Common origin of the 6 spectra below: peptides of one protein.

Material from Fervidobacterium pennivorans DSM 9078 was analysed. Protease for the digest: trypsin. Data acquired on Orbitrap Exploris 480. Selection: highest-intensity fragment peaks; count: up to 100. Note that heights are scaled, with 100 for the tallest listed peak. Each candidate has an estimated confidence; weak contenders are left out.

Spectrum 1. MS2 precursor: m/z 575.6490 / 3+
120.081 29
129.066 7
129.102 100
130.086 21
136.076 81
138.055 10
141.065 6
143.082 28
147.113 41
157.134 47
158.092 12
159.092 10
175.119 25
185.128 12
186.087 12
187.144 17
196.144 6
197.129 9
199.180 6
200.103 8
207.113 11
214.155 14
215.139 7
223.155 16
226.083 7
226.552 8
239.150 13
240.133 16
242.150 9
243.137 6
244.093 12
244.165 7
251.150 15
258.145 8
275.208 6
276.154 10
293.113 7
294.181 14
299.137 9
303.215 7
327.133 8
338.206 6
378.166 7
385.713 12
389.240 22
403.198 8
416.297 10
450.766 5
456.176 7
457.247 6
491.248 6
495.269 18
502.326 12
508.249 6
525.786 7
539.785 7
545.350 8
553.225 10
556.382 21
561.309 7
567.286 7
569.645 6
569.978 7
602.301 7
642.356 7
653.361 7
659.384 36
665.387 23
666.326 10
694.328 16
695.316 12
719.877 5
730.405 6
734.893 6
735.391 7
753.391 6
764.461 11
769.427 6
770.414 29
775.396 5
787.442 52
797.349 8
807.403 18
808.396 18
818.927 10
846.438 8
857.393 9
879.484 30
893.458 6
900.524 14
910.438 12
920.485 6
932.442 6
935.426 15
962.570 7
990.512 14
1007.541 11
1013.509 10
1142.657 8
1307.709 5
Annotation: 175.12 (y1), 303.22 (y2), 416.30 (y3), 659.38 (y5), 787.44 (y6), 900.52 (y7), 450.77 (y7(2+)), 1142.66 (y9), 653.36 (y10(2+)), 734.89 (y11(2+)), 158.09 (y1-NH3), 642.36 (y5-NH3), 769.43 (y6-H2O), 770.41 (y6-NH3), 385.71 (y6-NH3(2+)), 239.15 (b2-H2O), 240.13 (b2-NH3), 120.08 (b2-H2O(2+)), 403.20 (b3-NH3), 807.40 (b6-H2O), 920.49 (b7-H2O), 569.65 (precursor-H2O(3+)), 569.98 (precursor-NH3(3+)), 456.18 (internal-YYE), 136.08 (immonium Y), 735.39 (y11(2+) 13C)
Best match: QKYYELIQNEIKR
Chance of being right: 0.99
Close rivals: none found
Looks chimeric with: HLEQWYFK (2+), giving 147.11 (y1), 251.15 (b2), 294.18 (y2), 457.25 (y3), 508.25 (b4), 694.33 (b5), 857.39 (b6), 1013.51 (y7)

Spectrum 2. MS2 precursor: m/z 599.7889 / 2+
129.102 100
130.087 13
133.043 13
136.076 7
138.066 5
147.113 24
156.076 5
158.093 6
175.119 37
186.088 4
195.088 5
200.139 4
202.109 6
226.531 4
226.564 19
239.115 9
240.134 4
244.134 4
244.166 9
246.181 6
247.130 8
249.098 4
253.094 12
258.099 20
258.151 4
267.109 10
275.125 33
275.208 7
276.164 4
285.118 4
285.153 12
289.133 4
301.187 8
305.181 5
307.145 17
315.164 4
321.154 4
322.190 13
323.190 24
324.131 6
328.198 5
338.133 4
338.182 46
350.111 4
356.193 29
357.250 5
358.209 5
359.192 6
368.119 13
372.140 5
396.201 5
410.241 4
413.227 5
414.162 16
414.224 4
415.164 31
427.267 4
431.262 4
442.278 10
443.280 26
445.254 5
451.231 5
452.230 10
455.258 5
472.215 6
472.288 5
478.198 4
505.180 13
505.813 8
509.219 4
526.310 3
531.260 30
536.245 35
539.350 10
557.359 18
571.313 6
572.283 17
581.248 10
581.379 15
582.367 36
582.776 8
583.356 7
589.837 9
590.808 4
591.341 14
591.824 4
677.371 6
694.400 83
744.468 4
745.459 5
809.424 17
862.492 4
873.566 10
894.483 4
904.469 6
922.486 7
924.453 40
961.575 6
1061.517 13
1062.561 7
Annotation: 175.12 (y1), 276.16 (y2), 413.23 (y3), 526.31 (y4), 694.40 (y6), 809.42 (y7), 924.45 (y8), 1061.52 (y9), 531.26 (y9(2+)), 275.13 (b2), 505.18 (b4), 158.09 (y1-NH3), 396.20 (y3-NH3), 677.37 (y6-NH3), 372.14 (b3-H2O), 247.13 (a2), 322.19 (internal-AIH), 368.12 (internal-HDD)
Best match: HHDDPAIHTR
Chance of being right: 0.99
Close rivals: none found

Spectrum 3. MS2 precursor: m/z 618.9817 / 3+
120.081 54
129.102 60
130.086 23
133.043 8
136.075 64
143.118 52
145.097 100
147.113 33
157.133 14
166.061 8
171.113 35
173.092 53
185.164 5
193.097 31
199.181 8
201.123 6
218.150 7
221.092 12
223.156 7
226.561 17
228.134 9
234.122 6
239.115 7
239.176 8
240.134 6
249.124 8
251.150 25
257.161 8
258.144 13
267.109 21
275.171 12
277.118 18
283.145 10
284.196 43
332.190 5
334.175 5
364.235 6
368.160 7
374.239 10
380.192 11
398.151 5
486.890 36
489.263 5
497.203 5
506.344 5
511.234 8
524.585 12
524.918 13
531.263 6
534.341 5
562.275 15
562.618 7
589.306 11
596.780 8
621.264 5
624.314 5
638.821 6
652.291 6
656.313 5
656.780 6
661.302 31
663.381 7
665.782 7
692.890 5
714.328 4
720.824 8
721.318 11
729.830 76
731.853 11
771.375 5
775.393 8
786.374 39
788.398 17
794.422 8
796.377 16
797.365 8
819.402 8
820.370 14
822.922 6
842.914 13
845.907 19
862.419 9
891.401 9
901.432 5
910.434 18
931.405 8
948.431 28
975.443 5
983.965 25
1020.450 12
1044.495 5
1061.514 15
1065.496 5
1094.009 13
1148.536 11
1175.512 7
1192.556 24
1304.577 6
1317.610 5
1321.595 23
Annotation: 147.11 (y1), 218.15 (y2), 332.19 (y3), 788.40 (y7), 948.43 (y8), 1061.51 (y9), 531.26 (y9(2+)), 1192.56 (y10), 596.78 (y10(2+)), 1321.60 (y11), 661.30 (y11(2+)), 729.83 (y12(2+)), 786.37 (y13(2+)), 524.59 (y13(3+)), 842.91 (y14(2+)), 171.11 (b2), 284.20 (b3), 534.34 (b5), 663.38 (b6), 794.42 (b7), 819.40 (b14(2+)), 129.10 (y1-H2O), 130.09 (y1-NH3), 201.12 (y2-NH3), 771.38 (y7-NH3), 931.41 (y8-NH3), 1044.50 (y9-NH3), 1304.58 (y11-NH3), 652.29 (y11-H2O(2+)), 720.82 (y12-H2O(2+)), 721.32 (y12-NH3(2+)), 845.91 (b15-H2O(2+)), 143.12 (a2), 506.34 (a5), 364.24 (internal-ILH), 380.19 (internal-LHE), 398.15 (internal-HEM), 511.23 (internal-LHEM), 133.04 (immonium C(cam)), 524.92 (y13(3+) 13C)
Best match: GLILHEMLC(cam)GNRENAK
Chance of being right: 0.99
Close rivals: none found

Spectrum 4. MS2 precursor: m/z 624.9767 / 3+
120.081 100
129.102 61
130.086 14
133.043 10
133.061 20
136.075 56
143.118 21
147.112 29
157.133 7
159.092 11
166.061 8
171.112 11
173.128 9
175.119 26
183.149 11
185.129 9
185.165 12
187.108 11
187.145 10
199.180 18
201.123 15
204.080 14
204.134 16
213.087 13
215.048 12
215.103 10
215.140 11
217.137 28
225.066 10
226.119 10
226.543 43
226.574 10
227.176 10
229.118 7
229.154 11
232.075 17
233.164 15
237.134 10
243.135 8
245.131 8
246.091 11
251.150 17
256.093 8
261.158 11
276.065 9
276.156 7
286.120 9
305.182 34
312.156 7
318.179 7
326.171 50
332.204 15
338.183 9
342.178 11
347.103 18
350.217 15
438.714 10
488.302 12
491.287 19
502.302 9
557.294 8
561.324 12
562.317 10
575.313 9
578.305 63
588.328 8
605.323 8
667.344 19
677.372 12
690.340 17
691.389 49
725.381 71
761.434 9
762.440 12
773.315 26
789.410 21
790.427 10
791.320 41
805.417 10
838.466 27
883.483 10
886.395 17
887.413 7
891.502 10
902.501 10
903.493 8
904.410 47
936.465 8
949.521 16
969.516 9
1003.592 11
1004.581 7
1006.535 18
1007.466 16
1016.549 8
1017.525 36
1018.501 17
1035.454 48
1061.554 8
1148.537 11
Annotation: 147.11 (y1), 204.13 (y2), 305.18 (y3), 491.29 (y5), 578.31 (y6), 725.38 (y7), 838.47 (y8), 969.52 (y9), 791.32 (b6), 904.41 (b7), 1035.45 (b8), 1148.54 (b9), 129.10 (y1-H2O), 130.09 (y1-NH3), 187.11 (y2-NH3), 773.32 (b6-H2O), 886.40 (b7-H2O), 120.08 (immonium F)
Best match: EFDRQDLMIFSSVTGK
Chance of being right: 0.99
Close rivals: none found
Looks chimeric with: AC(cam)DLVDWIEK (2+), giving 232.08 (b2), 276.16 (y2), 347.10 (b3), 575.31 (y4), 690.34 (y5), 789.41 (y6), 902.50 (y7), 1017.53 (y8)

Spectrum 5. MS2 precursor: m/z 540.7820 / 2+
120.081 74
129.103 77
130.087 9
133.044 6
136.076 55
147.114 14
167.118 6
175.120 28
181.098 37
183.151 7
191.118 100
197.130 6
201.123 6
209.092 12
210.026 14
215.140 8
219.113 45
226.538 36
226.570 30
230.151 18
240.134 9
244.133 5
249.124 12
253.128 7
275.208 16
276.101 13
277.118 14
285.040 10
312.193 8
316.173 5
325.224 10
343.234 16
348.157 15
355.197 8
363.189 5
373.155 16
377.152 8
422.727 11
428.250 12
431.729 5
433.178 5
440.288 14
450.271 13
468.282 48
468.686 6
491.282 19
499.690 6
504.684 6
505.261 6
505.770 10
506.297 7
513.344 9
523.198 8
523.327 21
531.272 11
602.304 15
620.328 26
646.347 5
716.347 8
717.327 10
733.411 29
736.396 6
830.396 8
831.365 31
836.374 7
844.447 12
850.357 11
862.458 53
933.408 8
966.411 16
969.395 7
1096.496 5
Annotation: 147.11 (y1), 275.21 (y2), 491.28 (y4), 620.33 (y5), 733.41 (y6), 862.46 (y7), 431.73 (y7(2+)), 505.26 (y8(2+)), 219.11 (b2), 348.16 (b3), 129.10 (y1-H2O), 130.09 (y1-NH3), 602.30 (y5-H2O), 844.45 (y7-H2O), 422.73 (y7-H2O(2+)), 191.12 (a2), 120.08 (immonium F)
Best match: AFEIESEKK
Chance of being right: 0.99
Close rivals: none found

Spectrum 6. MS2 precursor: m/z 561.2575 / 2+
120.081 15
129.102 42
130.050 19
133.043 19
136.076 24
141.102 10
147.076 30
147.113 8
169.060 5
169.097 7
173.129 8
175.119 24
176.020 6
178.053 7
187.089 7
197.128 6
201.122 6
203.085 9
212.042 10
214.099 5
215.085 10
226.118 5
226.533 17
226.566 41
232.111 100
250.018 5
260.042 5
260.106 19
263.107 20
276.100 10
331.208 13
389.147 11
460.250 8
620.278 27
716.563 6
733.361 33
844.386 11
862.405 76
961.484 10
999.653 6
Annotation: 175.12 (y1), 331.21 (y3), 460.25 (y4), 620.28 (y5), 733.36 (y6), 862.41 (y7), 961.48 (y8), 260.11 (b2), 389.15 (b3), 844.39 (y7-H2O), 133.04 (a1), 232.11 (a2)
Best match: C(cam)VEIC(cam)EGVR
Chance of being right: 0.99
Close rivals: none found

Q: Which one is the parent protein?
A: Diguanylate cyclase (GGDEF) domain-containing protein (Ferpe_0785, H9UBK9).

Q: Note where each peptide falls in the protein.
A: EFDRQDLMIFSSVTGK (380-395), AFEIESEKK (763-771), GLILHEMLCGNRENAK (779-794), HHDDPAIHTR (800-809), QKYYELIQNEIKR (889-901), CVEICEGVR (1163-1171).

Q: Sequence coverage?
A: 73 of 1226 residues, which is 6%.